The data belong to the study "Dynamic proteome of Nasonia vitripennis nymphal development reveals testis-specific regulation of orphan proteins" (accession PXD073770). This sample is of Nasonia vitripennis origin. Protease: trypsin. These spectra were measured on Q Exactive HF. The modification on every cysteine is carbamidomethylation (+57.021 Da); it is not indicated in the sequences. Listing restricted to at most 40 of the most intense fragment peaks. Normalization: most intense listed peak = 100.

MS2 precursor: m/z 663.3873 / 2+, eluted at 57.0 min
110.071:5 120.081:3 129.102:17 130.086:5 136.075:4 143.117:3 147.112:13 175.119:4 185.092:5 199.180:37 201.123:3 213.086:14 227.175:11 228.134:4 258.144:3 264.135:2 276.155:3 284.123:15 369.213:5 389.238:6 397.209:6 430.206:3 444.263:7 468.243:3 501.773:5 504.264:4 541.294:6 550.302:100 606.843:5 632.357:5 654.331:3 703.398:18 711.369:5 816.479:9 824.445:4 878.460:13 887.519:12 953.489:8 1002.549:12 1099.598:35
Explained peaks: y1 +K (147.112), y2 +E (276.155), y3 +I (389.238), y4 +D (504.264), y5 +K (632.357), y6 +A (703.398), y7 +I (816.479), y8 +A (887.519), y8++ (444.263), y9 +D (1002.549), y9++ (501.773), y10 +P (1099.598), y10++ (550.302), y11++ +L (606.843), b2 +LL (227.175), y1-H2O (129.102), y1-NH3 (130.086), y2-H2O (258.144), y10-H2O++ (541.294), a2 (199.180), int PD-CO (185.092), int PD (213.086), int PDA (284.123), int LPDA (397.209), int PDAIA (468.243)
Candidate sequences:
* LLPDAIAKDIEK, 99%
Modifications: none
Monoisotopic mass: 1324.7602 Da
Precursor mass error: -0.1 ppm
Bonds covered: 11 of 11
Protein's organism: Nasonia vitripennis
Observed mass: 1324.760 Da